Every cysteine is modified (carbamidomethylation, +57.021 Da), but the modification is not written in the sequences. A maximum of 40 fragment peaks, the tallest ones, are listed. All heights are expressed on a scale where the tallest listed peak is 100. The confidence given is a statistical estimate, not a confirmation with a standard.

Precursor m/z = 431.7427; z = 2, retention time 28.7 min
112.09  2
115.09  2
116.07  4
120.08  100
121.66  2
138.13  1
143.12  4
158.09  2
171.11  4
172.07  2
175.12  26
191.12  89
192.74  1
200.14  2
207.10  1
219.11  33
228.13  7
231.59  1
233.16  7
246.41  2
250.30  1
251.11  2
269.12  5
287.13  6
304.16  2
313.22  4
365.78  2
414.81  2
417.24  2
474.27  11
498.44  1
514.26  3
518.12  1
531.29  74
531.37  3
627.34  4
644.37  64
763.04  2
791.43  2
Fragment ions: 175.12 -> y1, 304.16 -> y2, 417.24 -> y3, 474.27 -> y4, 531.29 -> y5, 644.37 -> y6, 791.43 -> y7, 219.11 -> b2, 158.09 -> y1-NH3, 287.13 -> y2-NH3, 514.26 -> y5-NH3, 627.34 -> y6-NH3, 191.12 -> a2, 143.12 -> internal-LG-CO, 171.11 -> internal-LG, 228.13 -> internal-LGG, 112.09 -> imm. R-NH3, 120.08 -> imm. F
Top candidate: AFLGGIER
Confidence in the match: high
Modifications: none
Chemical formula: C39H63N11O11
Precursor mass error: -0.0 ppm
Bonds covered: 7 of 7
Measured neutral mass: 861.471 Da

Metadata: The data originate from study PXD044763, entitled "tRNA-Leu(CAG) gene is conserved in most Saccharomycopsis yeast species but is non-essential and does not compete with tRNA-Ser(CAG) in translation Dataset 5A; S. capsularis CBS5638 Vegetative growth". Species of origin: Saccharomycopsis capsularis. The sample: strain: CBS5638; material: cells; time: 3 days (vegetative growth); medium: YPD agar. Enzyme: trypsin. Instrument and fragmentation method: Q Exactive, HCD.